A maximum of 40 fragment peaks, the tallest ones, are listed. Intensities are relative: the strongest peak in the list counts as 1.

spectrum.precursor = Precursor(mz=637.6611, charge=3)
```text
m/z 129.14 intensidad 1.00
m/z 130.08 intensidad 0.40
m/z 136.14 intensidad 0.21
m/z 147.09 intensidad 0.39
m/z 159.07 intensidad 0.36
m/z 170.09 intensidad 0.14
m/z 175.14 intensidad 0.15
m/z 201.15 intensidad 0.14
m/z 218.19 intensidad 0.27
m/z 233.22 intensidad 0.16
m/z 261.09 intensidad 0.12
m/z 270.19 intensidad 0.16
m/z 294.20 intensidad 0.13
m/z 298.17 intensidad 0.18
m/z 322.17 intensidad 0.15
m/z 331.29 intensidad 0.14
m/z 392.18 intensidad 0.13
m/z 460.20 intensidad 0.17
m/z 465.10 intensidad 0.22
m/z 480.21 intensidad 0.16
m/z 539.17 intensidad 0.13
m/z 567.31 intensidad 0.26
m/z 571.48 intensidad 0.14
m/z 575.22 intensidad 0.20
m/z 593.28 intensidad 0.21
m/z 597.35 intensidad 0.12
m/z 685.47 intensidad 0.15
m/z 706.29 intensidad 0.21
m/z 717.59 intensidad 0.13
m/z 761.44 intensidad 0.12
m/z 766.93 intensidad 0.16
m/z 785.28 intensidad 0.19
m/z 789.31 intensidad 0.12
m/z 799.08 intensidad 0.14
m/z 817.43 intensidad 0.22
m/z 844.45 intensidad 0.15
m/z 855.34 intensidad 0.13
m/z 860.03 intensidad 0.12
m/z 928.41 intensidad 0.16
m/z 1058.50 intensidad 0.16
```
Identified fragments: 147.09 [y1] | 218.19 [y2] | 331.29 [y3] | 460.20 [y4] | 575.22 [y5] | 817.43 [y7] | 1058.50 [y9] | 799.08 [y13 2+] | 593.28 [b4] | 706.29 [b5] | 129.14 [y1-H2O] | 201.15 [y2-NH3] | 928.41 [y8-NH3] | 298.17 [b2-NH3] | 717.59 [y12 2+ or b11-H2O 2+] | 136.14 [imm. Y] | 159.07 [imm. W]
Suggested sequence: KWYDLM[+15.9949]IQNKDELAK (confidence 99%)
PTMs: oxidation on M6
Bond coverage: 10 of 14
Protein: Succinate-semialdehyde dehydrogenase, mitochondrial (Aldh5a1, P51650)
Observed mass: 1909.961 Da
Order not shown by the fragments: K1-W2, Y3-D4, I7-Q8, N9-K10

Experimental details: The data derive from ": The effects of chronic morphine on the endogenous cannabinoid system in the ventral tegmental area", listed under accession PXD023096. The sample under study is from Rattus norvegicus. The sample: strain: Sprague Dawley; material: ventral tegmental area tissue; extract: RIPA lysate, SDS-PAGE in-gel trypsin digest. The measurements were made on Orbitrap Fusion Lumos. The fragment scans are low resolution (about ±0.5 m/z).